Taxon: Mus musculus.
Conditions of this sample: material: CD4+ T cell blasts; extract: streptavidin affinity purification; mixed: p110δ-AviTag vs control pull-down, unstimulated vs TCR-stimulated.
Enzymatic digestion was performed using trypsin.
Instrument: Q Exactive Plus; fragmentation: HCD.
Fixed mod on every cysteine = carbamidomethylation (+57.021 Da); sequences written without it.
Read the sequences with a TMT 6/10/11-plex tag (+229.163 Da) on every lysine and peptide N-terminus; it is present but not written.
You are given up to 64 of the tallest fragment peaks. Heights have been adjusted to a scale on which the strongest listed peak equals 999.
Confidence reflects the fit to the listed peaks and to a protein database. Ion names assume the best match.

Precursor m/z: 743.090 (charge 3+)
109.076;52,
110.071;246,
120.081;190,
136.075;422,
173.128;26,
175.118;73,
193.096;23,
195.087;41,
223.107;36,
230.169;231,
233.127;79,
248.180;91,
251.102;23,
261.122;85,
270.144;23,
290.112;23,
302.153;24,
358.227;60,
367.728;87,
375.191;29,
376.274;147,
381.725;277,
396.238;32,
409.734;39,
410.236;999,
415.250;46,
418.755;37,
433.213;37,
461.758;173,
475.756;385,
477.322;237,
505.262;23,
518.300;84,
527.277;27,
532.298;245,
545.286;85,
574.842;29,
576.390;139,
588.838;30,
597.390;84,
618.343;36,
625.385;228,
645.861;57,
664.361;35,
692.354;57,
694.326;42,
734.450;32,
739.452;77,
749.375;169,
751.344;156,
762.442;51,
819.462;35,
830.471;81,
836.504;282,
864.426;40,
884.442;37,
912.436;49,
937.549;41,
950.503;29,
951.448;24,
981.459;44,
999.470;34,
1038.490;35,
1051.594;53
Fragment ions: 110.071 (imm(H)), 136.075 (imm(Y)), 195.087 (int. HG), 230.169 (intact tag), 233.127 (int. PY-CO), 261.122 (int. PY), 302.153 (int. GML), 358.227 (b1), 376.274 (y1), 381.725 (b5++), 410.236 (b6++), 415.250 (b2), 418.755 (y5++), 475.756 (b7++), 477.322 (y2), 532.298 (b8++), 576.390 (y3), 588.838 (b9++), 597.390 (a4), 625.385 (b4), 645.861 (b10++), 734.450 (a5), 739.452 (y4), 762.442 (b5), 819.462 (b6), 836.504 (y5), 937.549 (y6), 950.503 (b7), 1051.594 (y7)
Leading candidate: QGPLHGMLINTPYVTK
Confidence: 0.99
Modified residues: only the fixed ones
Molecular formula: C96[13C]8H169N23[15N]2O26S
Calculated mass: 2226.2600 Da
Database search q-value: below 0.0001